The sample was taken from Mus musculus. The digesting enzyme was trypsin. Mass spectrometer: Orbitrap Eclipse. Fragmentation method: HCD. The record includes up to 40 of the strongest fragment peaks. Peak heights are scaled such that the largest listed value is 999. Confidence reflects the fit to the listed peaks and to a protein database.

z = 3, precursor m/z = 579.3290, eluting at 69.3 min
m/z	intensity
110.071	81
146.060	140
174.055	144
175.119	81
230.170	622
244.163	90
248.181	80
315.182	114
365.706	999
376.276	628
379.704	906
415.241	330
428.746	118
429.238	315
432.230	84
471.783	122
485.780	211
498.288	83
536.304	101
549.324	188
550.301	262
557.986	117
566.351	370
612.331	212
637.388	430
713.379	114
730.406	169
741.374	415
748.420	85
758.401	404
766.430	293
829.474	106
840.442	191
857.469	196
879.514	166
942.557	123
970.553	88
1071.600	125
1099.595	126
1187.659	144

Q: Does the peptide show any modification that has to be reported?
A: Modified: yes (a TMT 6/10/11-plex tag on the N-terminus, oxidation to kynurenine on W9 and a TMT 6/10/11-plex tag on K10).

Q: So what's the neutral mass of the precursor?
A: 1734.965 Da, obtained as 3 × (m/z − 1.00728).

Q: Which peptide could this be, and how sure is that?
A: [TMT6plex]-RENEVLEAW[Trp->Kynurenin]K[TMT6plex] [0.90]

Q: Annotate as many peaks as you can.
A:
* 379.704 = b4^2
* 376.276 = y1
* 230.170 = whole tag
* 637.388 = y3
* 741.374 = b4-17
* 758.401 = b4
* 566.351 = y2
* 429.238 = b5^2
* 766.430 = y4
* 550.301 = b7^2
* 612.331 = b3-17
* 485.780 = b6^2
* 857.469 = b5
* 840.442 = b5-17
* 549.324 = y2-17
* 730.406 = a4
* 879.514 = y5
* 1099.595 = b7
* 1071.600 = a7
* 942.557 = a6
* 315.182 = b3^2
* 829.474 = a5
* 970.553 = b6
* 748.420 = y4-18
* 498.288 = b2-17

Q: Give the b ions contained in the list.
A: b3, b4, b5, b6 and b7.

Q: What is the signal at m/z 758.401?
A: m/z 758.401 corresponds to b4, i.e. the first 4 residues (RENE), charge 1+.

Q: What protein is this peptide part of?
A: Spectrin beta chain, non-erythrocytic 1 (Sptbn1, Q62261), residues 1885 to 1894.